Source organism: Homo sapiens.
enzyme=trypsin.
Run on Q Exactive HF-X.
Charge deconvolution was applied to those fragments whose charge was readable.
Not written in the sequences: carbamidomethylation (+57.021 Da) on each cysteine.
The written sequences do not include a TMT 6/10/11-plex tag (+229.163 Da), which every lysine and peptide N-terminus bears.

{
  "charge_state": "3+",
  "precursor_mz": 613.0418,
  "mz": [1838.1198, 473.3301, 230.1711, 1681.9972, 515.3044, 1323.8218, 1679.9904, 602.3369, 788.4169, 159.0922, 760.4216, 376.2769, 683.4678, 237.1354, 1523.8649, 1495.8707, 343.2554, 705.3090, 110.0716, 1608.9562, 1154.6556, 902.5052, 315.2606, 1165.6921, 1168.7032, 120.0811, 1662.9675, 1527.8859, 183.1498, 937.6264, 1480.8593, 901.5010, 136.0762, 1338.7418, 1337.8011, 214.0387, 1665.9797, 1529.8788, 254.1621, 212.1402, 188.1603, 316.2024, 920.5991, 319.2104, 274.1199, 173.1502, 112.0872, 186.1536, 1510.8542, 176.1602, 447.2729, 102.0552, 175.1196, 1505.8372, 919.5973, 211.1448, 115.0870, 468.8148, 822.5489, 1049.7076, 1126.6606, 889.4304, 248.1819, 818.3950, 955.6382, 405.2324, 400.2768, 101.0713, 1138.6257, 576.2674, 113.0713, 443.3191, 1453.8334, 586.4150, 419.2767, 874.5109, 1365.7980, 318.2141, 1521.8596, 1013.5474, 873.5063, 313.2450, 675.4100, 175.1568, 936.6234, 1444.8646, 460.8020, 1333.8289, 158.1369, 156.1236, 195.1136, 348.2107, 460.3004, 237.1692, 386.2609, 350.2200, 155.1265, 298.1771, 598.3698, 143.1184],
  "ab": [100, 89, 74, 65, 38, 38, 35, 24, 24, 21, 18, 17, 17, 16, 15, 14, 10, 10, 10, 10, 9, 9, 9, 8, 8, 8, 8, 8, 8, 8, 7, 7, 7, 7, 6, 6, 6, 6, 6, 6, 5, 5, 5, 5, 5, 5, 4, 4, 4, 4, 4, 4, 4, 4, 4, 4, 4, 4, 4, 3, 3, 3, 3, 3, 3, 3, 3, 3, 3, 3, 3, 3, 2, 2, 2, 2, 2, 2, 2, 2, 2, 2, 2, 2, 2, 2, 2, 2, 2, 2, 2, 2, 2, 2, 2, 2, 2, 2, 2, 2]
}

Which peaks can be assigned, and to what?
376.28	y(1)
473.33	y(2)
237.17	y(2)^2+
586.42	y(3)
683.47	y(4)
936.62	y(6)
468.81	y(6)^2+
1049.71	y(7)
343.26	b(1)
400.28	b(2)
515.30	b(3)
602.34	b(4)
788.42	b(5)
901.50	b(6)
1154.66	b(8)
822.55	y(5)-17
919.60	y(6)-17
460.30	y(6)-17^2+
315.26	a(1)
760.42	a(5)
873.51	a(6)
1126.66	a(8)
112.09	immonium R-17
159.09	immonium W
230.17	cleaved tag
460.80	y(6)-17^2+ 13C
874.51	a(6) 13C

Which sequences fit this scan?
1. LGDSWLPRPIPK	99%